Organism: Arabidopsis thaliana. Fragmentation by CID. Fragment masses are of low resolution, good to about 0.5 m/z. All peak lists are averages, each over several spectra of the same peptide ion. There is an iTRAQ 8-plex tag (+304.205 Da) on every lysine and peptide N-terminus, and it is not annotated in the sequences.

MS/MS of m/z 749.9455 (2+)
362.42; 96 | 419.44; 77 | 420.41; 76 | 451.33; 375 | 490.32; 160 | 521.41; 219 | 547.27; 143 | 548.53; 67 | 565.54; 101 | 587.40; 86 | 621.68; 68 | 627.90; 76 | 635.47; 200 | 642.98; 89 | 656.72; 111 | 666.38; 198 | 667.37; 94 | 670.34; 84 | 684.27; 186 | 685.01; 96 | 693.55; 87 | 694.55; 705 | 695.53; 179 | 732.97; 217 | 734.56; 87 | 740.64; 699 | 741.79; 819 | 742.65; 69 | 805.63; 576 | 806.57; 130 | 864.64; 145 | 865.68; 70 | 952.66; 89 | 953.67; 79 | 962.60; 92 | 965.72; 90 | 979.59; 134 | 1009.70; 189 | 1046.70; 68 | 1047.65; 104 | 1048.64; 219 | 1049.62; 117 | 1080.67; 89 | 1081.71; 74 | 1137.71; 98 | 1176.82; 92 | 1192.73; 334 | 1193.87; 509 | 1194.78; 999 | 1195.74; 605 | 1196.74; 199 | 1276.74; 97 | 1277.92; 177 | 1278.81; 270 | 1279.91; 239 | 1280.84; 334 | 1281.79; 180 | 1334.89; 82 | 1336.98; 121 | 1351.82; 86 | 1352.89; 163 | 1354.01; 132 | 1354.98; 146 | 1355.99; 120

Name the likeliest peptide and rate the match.
GGAGFPSGLK [very high]

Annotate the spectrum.
451.33 y1
621.68 y3
805.63 y5
952.66 y6
1009.70 y7
1080.67 y8
1137.71 y9
362.42 b1
419.44 b2
490.32 b3
547.27 b4
694.55 b5
1048.64 b9
740.64 precursor-H2O²⁺
695.53 b5+i
806.57 y5+i
1049.62 b9+i
1081.71 y8+i

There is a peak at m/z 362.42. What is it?
m/z 362.42: b1, the first residue (G), charge 1+.

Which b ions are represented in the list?
b1, b2, b3, b4, b5 and b9.